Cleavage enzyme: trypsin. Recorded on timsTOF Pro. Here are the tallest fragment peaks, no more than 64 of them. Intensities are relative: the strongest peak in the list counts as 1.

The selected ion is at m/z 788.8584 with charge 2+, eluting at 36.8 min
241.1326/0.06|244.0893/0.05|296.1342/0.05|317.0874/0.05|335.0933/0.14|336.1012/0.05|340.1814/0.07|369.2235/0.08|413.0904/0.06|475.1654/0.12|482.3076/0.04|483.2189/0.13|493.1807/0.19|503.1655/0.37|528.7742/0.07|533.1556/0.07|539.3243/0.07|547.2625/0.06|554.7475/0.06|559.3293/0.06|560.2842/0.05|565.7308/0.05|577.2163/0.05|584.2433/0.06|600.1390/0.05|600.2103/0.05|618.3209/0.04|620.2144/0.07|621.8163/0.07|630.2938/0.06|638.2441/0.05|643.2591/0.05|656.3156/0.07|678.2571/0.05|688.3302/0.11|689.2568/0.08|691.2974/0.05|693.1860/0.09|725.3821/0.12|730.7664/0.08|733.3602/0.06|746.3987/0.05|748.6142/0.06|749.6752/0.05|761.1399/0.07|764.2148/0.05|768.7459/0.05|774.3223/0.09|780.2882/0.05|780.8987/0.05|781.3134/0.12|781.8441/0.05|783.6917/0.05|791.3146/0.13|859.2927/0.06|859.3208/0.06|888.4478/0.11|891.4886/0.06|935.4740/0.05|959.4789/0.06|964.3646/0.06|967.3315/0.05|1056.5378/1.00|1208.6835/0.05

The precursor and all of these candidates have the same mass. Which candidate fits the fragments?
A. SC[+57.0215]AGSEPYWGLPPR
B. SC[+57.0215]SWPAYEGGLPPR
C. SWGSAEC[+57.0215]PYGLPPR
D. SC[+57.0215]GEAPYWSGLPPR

B, that is, SC[+57.0215]SWPAYEGGLPPR. Count the b and y ions that match: 4 for A, 9 for B, 4 for C and 3 for D.

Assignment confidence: 99%
Peaks accounted for: internal-EGG at 244.0893 | b3-H2O at 317.0874 | b3 at 335.0933 | y3 at 369.2235 | y4 at 482.3076 | b4-H2O at 503.1655 | y10++ at 528.7742 | y5 at 539.3243 | b5-H2O at 600.2103 | y11++ at 621.8163 | y12-H2O++ at 656.3156 | b6 at 689.2568 | y7 at 725.3821 | y8 at 888.4478 | y9 at 959.4789 | y10 at 1056.5378